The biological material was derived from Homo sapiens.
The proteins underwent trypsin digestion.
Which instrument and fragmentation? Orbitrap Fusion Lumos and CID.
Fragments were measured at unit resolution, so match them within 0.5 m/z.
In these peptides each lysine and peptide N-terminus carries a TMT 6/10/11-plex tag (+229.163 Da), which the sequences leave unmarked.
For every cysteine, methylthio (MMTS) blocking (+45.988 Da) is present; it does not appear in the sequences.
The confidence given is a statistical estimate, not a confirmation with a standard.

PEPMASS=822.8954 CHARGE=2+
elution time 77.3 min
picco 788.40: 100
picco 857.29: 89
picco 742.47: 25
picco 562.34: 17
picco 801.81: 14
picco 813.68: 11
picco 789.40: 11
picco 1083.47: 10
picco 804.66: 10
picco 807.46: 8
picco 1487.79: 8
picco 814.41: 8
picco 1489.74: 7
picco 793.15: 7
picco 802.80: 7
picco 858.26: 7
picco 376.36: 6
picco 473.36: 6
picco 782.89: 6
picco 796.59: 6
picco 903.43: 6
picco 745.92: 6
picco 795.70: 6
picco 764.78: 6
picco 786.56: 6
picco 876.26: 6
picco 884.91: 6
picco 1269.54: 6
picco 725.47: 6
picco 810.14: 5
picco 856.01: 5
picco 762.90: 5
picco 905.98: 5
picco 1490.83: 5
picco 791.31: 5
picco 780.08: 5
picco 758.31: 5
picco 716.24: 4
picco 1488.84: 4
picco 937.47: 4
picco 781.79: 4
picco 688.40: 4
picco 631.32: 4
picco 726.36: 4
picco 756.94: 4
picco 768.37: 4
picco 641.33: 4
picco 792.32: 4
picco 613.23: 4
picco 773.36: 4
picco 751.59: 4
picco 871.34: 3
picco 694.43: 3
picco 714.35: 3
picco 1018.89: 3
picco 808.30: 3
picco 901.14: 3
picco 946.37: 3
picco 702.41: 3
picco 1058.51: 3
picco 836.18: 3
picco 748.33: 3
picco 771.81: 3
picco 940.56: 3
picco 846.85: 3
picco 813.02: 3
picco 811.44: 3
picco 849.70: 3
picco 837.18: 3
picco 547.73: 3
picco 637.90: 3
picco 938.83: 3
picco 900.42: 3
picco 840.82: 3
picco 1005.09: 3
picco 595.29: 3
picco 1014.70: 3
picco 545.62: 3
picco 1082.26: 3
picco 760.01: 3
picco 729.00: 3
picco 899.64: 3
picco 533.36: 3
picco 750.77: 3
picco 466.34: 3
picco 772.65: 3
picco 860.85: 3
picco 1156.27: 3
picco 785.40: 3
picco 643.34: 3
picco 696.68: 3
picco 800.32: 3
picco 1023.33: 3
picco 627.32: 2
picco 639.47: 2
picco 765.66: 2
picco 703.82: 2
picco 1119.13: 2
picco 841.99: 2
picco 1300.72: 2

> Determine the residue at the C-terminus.
Lysine, i.e. K.

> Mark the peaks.
376.36 y1 +K, 562.34 y2 +W, 788.40 y4 +PE, 903.43 y5 +D, 613.23 b3 +SCF, 742.47 b4 +E, 857.29 b5 +D, 1083.47 b7 +PE, 1269.54 b8 +W, 595.29 b3-18, 714.35 a4, 813.68 p-18^2, 789.40 y4 isotope, 858.26 b5 isotope

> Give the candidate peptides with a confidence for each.
SCFEDPEWK (probable)

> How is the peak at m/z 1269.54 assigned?
The peak at m/z 1269.54 comes from b8, that is, the first 8 residues (SCFEDPEW), charge 1+.

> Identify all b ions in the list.
b3, b4, b5, b7 and b8.

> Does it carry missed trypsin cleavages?
No missed sites.